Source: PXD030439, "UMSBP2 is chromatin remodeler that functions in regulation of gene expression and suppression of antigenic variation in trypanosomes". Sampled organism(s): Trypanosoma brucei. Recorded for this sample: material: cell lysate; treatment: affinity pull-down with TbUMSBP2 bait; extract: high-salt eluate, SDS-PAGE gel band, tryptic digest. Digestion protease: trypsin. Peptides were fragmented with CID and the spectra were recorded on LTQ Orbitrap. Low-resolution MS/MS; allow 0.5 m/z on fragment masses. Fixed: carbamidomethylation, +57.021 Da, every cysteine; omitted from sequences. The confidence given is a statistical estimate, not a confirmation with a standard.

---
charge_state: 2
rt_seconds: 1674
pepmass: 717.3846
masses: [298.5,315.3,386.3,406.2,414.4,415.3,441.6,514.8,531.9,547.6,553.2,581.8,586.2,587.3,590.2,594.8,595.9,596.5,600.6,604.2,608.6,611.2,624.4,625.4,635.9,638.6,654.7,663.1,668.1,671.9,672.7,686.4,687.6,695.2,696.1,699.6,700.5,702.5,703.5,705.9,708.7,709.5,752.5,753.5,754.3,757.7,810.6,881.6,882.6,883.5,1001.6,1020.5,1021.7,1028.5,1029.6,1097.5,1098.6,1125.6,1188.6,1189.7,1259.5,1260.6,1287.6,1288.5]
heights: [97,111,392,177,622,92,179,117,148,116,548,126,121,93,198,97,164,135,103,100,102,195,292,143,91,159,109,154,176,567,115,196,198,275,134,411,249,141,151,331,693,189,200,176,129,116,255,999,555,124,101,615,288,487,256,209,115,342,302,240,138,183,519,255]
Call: RASVPIQEFCVK
Estimated confidence: 0.99
Not ruled out: none
Chemical formula: C63H104N18O18S | Monoisotopic mass: 1432.7497 Da | Precursor error: +3.5 ppm | Backbone bonds with an ion: 8 of 11 | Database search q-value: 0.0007 | Source protein: aspartyl aminopeptidase (Tb03.3K10.500, Q57V45) | Protein's organism: Trypanosoma brucei | Observed mass: 1432.755 Da | Order not shown by the fragments: R1-S3, P5-I6
Marked peaks: 881.6 b8; 708.7 p-H2O²⁺; 414.4 b4; 1020.5 y8; 882.6 b8 M+1; 553.2 y4; 1287.6 b11; 1028.5 b9; 386.3 a4; 1188.6 b10; 624.4 b6; 1029.6 b9 M+1; 810.6 y6; 1288.5 b11 M+1; 1189.7 b10 M+1; 752.5 b7; 406.2 y3; 625.4 b6 M+1; 315.3 b3; 415.3 b4 M+1